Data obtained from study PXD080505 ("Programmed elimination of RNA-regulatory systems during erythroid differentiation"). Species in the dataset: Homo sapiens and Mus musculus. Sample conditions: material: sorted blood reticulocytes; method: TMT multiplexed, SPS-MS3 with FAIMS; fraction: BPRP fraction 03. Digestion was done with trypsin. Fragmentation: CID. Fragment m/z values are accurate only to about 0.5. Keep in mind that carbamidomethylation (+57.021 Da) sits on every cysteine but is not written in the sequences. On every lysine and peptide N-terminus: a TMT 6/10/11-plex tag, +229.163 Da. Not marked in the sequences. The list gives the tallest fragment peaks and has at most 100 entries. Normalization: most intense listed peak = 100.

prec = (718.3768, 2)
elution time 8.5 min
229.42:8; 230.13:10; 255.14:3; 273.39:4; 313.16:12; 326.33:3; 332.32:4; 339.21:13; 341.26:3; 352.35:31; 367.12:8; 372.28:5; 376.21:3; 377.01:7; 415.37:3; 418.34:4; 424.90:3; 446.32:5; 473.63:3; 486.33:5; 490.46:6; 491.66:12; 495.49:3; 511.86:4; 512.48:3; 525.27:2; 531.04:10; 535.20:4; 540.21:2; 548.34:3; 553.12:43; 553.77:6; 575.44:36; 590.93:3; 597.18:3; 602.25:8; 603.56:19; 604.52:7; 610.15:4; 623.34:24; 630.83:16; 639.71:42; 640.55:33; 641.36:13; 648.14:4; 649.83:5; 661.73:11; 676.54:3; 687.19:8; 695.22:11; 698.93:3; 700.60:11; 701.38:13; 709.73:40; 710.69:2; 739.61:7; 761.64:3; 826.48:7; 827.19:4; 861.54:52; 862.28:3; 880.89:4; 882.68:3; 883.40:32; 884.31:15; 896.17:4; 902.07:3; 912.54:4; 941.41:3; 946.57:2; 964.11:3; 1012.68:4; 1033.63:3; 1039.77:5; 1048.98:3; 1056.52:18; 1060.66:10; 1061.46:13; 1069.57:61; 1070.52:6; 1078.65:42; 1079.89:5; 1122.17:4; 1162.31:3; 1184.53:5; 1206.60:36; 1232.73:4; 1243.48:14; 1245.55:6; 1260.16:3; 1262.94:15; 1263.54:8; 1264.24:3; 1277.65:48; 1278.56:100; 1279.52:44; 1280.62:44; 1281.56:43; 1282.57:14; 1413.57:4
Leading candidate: none found
Measured neutral mass: 1434.739 Da